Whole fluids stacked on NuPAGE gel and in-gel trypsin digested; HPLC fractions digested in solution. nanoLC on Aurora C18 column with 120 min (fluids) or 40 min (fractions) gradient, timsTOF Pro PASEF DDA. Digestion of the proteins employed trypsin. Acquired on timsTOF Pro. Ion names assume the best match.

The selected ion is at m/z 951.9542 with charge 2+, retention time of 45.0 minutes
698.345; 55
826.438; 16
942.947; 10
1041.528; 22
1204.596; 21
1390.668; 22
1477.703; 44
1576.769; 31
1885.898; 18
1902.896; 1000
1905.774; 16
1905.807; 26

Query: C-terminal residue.
Arginine, symbol R.

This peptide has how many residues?
15 amino acid residues.

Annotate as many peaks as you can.
1902.90 [precursor], 698.35 [y6], 1477.70 [y12], 1576.77 [y13], 1041.53 [y9], 1390.67 [y11], 1204.60 [y10], 826.44 [y7], 942.95 [precursor-H2O++]

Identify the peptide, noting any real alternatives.
YYVSWYSQKPEEAPR (0.99)

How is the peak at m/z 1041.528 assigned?
That's y9 at m/z 1041.528, in other words the last 9 residues (SQKPEEAPR), charge 1+.